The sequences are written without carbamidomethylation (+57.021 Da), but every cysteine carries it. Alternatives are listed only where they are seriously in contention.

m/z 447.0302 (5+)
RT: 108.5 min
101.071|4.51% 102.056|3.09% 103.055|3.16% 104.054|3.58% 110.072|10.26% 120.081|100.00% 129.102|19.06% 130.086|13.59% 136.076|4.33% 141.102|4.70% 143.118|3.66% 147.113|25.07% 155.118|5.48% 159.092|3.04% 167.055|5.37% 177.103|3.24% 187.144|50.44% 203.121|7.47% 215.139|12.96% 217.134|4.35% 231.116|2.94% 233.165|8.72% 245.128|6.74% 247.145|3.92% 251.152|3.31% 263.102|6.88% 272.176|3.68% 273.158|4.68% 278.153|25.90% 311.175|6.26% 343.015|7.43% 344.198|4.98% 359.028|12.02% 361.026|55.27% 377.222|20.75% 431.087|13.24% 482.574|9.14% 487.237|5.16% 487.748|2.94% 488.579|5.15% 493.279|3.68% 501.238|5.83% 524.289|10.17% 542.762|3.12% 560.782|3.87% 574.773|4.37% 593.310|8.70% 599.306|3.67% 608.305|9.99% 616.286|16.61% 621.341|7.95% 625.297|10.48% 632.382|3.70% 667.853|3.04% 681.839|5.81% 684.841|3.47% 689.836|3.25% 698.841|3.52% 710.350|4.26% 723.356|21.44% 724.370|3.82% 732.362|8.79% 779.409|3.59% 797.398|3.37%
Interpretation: TLFLHNHQSHFTFPFVMK, 0.99
PTMs: none | Chemical formula: C107H151N27O24S | Precursor mass error: +0.0 ppm | Intensity explained: 62% | Species: Mus musculus | Stretches of unproven order: T1-L2, F3-H7, Q8-H10
Labelled peaks:
  147.113 y1+
  278.153 y2+
  377.222 y3+
  524.289 y4+
  621.341 y5+
  311.175 y5++
  684.841 y11++
  215.139 b2+
  608.305 b10++
  681.839 b11++
  732.362 b12++
  488.579 b12+++
  129.102 y1-H2O+
  130.086 y1-NH3+
  344.198 b3-H2O+
  487.748 b8-NH3++
  723.356 b12-H2O++
  187.144 a2+
  203.121 internal VM-CO
  217.134 internal FP-CO
  231.116 internal VM
  245.128 internal FP
  247.145 internal FV
  251.152 internal LH
  101.071 Q immonium
  104.054 M immonium
  110.072 H immonium
  120.081 F immonium

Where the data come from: Sample organism: Mus musculus. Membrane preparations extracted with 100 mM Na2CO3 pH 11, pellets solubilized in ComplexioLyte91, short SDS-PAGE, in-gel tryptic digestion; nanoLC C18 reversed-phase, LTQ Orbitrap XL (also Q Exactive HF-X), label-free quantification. Experimental condition: genotype: wild type; material: lung; extract: integral membrane fraction (carbonate-extracted); time: adult. Cleavage enzyme: trypsin.